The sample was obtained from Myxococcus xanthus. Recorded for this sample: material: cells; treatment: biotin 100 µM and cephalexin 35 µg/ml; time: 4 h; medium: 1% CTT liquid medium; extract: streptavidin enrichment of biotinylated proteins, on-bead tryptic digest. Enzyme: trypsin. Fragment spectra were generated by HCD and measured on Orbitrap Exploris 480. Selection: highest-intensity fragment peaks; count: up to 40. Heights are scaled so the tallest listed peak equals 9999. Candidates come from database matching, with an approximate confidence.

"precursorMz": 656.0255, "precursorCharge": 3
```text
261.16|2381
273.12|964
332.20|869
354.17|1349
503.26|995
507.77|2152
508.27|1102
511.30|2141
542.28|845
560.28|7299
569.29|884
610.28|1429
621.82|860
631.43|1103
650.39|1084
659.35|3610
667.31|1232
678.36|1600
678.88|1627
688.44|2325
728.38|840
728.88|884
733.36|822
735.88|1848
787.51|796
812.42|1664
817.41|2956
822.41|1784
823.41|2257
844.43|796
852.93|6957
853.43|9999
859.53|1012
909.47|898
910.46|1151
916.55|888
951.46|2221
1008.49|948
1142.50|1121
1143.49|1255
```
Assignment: TPAPDQPPFVEVGSIVK[Carbamidomethyl]K
Match confidence: 0.35
Other contenders: something unlisted (0.65)
Precursor neutral mass: 1965.055 Da
Ion assignments: 610.28 = b(6); 688.44 = y(6); 787.51 = y(7); 916.55 = y(8); 951.46 = b(9)